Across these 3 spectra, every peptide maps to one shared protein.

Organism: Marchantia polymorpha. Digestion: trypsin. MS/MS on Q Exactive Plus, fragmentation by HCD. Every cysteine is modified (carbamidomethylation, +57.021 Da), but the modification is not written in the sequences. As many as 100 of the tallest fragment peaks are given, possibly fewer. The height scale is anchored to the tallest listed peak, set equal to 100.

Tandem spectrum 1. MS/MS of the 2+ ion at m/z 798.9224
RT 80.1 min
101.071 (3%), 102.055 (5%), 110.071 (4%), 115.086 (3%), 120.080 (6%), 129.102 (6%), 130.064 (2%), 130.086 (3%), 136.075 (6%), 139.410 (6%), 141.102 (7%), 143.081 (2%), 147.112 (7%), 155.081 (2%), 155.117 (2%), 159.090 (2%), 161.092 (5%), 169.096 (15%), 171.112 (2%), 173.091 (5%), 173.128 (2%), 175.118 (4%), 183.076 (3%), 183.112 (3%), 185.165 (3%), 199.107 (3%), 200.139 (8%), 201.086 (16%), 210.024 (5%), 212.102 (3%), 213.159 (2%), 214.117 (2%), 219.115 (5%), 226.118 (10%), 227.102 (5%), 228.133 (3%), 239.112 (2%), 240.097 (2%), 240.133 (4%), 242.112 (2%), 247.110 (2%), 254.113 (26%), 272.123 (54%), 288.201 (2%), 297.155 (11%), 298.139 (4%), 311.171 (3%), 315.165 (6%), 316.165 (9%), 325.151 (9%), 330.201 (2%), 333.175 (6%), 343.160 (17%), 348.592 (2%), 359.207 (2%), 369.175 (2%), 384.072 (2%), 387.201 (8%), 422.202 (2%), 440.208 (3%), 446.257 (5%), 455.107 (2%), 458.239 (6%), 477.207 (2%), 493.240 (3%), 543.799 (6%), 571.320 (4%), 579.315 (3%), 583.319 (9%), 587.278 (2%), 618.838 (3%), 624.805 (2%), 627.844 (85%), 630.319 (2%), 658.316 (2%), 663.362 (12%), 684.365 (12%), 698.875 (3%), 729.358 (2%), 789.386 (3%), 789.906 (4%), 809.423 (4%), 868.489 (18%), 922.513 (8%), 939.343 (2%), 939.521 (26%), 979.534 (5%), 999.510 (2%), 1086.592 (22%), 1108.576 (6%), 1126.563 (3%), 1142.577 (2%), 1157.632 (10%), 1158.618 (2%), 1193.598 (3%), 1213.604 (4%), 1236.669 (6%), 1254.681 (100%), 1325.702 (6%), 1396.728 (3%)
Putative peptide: EAAAPAFAALTHLGEK (near certain, 99%)
Fragment annotation:
m/z 102.055: a1
m/z 110.071: immonium H
m/z 115.086: int(AA-CO)
m/z 120.080: immonium F
m/z 129.102: y1-H2O
m/z 130.086: y1-NH3
m/z 141.102: int(AP-CO)
m/z 143.081: int(AA)
m/z 147.112: y1
m/z 169.096: int(AP)
m/z 171.112: int(LG)
m/z 173.091: a2
m/z 183.076: b2-H2O
m/z 201.086: b2
m/z 214.117: int(AAA)
m/z 239.112: int(TH)
m/z 240.133: int(AAP)
m/z 254.113: b3-H2O
m/z 272.123: b3
m/z 311.171: int(AAAP)
m/z 315.165: y3-H2O
m/z 316.165: int(PAF)
m/z 325.151: b4-H2O
m/z 333.175: y3
m/z 343.160: b4
m/z 387.201: int(APAF)
m/z 422.202: b5-H2O
m/z 440.208: b5
m/z 446.257: y4
m/z 458.239: int(PAFAA)
m/z 493.240: b6-H2O
m/z 543.799: y10++
m/z 571.320: int(PAFAAL)
m/z 579.315: y11++
m/z 583.319: y5
m/z 618.838: y12-H2O++
m/z 627.844: y12++
m/z 630.319: a7
m/z 658.316: b7
m/z 663.362: y13++
m/z 684.365: y6
m/z 698.875: y14++
m/z 729.358: b8
m/z 789.906: parent-H2O++
m/z 868.489: y8
m/z 939.521: y9
m/z 1086.592: y10
m/z 1157.632: y11
m/z 1236.669: y12-H2O
m/z 1254.681: y12
m/z 1325.702: y13

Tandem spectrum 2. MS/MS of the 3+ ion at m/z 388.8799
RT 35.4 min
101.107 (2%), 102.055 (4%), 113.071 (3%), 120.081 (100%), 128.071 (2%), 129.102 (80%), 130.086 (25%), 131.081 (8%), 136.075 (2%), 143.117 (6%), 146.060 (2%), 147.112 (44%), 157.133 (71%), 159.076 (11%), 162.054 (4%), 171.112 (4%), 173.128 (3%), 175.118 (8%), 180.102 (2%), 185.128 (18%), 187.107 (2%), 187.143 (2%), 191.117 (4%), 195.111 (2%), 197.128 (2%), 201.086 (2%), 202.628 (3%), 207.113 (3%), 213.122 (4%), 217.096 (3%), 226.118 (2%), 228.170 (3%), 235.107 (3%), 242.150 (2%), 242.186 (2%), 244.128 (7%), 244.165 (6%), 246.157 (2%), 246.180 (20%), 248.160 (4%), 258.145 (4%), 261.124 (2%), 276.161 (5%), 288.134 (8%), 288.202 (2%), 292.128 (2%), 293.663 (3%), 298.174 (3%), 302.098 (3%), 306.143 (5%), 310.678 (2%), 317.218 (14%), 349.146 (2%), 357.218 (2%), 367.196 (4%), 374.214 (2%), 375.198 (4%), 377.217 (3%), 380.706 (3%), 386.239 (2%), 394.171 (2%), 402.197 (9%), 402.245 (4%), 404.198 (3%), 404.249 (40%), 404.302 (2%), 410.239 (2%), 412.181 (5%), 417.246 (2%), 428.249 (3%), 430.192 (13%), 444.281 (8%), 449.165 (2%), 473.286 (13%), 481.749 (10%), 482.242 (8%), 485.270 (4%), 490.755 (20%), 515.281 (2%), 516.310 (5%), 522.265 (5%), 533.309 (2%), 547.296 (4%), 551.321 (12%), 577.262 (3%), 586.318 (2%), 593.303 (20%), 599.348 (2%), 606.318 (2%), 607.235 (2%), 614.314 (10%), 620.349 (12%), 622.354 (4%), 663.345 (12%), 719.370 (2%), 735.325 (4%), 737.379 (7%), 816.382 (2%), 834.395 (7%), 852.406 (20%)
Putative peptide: AIKDGEFSAVK (near certain, 99%)
Fragment annotation:
m/z 101.107: immonium K
m/z 102.055: immonium E
m/z 120.081: immonium F
m/z 129.102: y1-H2O
m/z 130.086: y1-NH3
m/z 131.081: int(SA-CO)
m/z 143.117: int(AV-CO)
m/z 147.112: y1
m/z 157.133: a2
m/z 159.076: int(SA)
m/z 171.112: int(AV)
m/z 185.128: b2
m/z 202.628: y4++
m/z 207.113: int(FS-CO)
m/z 217.096: int(FS-H2O)
m/z 228.170: y2-H2O
m/z 235.107: int(FS)
m/z 242.186: int(IK)
m/z 244.128: int(KD)
m/z 246.180: y2
m/z 258.145: int(SAV)
m/z 276.161: y5++
m/z 288.134: int(FSA-H2O)
m/z 302.098: int(DGE)
m/z 306.143: int(FSA)
m/z 317.218: y3
m/z 386.239: y4-H2O
m/z 404.249: y4
m/z 410.239: b4-H2O
m/z 428.249: b4
m/z 430.192: int(KDGE)
m/z 449.165: int(DGEF)
m/z 481.749: y9-H2O++
m/z 482.242: y9-NH3++
m/z 485.270: b5
m/z 490.755: y9++
m/z 533.309: y5-H2O
m/z 547.296: y10++
m/z 551.321: y5
m/z 586.318: a6
m/z 614.314: b6
m/z 719.370: y7-H2O
m/z 737.379: y7
m/z 834.395: y8-H2O
m/z 852.406: y8

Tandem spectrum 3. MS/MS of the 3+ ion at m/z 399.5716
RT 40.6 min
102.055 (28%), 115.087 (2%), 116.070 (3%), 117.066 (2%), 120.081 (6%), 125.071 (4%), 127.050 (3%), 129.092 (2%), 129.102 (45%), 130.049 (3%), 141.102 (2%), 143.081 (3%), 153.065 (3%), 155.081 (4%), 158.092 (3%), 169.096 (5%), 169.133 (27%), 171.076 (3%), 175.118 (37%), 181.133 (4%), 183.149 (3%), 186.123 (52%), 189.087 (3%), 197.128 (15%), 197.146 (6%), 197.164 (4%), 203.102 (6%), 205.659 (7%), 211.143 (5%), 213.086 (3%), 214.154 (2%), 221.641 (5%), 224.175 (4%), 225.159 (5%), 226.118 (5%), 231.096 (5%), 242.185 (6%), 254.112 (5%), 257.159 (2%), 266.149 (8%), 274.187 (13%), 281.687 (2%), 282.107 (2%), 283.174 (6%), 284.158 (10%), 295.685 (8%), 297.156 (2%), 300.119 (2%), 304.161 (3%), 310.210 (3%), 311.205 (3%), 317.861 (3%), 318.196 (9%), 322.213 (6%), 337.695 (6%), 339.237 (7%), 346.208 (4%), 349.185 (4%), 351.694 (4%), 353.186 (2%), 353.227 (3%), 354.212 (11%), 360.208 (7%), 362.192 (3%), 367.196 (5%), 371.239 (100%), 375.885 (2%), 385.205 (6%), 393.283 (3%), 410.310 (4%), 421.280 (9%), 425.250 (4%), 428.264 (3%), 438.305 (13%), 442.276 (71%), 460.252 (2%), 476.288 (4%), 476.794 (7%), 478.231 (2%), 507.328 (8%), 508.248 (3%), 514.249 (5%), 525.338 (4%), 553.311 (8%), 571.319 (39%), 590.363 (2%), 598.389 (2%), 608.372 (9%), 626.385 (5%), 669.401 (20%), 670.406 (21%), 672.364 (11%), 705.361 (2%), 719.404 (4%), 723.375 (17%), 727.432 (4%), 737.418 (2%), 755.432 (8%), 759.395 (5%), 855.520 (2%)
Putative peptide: KLPVSTEAPVR (near certain, 99%)
Fragment annotation:
m/z 102.055: immonium E
m/z 141.102: int(AP-CO)
m/z 158.092: y1-NH3
m/z 169.096: int(AP)
m/z 169.133: int(PV-CO)
m/z 171.076: int(ST-H2O)
m/z 175.118: y1
m/z 186.123: y3++
m/z 189.087: int(ST)
m/z 197.128: int(PV)
m/z 203.102: int(TE-CO)
m/z 211.143: b4-NH3++
m/z 213.086: int(TE-H2O)
m/z 221.641: y4++
m/z 224.175: b2-H2O
m/z 225.159: b2-NH3
m/z 231.096: int(TE)
m/z 242.185: b2
m/z 257.159: y2-NH3
m/z 266.149: int(PVS-H2O)
m/z 274.187: y2
m/z 284.158: int(PVS)
m/z 310.210: int(LPV)
m/z 322.213: b3-NH3
m/z 339.237: b3
m/z 353.227: y3-H2O
m/z 354.212: y3-NH3
m/z 371.239: y3
m/z 385.205: int(PVST)
m/z 410.310: a4
m/z 421.280: b4-NH3
m/z 425.250: y4-NH3
m/z 438.305: b4
m/z 442.276: y4
m/z 507.328: b5-H2O
m/z 514.249: int(PVSTE)
m/z 525.338: b5
m/z 553.311: y5-H2O
m/z 571.319: y5
m/z 598.389: a6
m/z 608.372: b6-H2O
m/z 626.385: b6
m/z 672.364: y6
m/z 727.432: a7
m/z 737.418: b7-H2O
m/z 755.432: b7
m/z 759.395: y7

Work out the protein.
CRAL-TRIO domain-containing protein (AXG93_725s1190, A0A176WE05).

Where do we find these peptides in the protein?
AIKDGEFSAVK (166-176), EAAAPAFAALTHLGEK (287-302), KLPVSTEAPVR (725-735).

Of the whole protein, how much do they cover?
The sequence coverage is 38 of 769 residues, equal to 5%.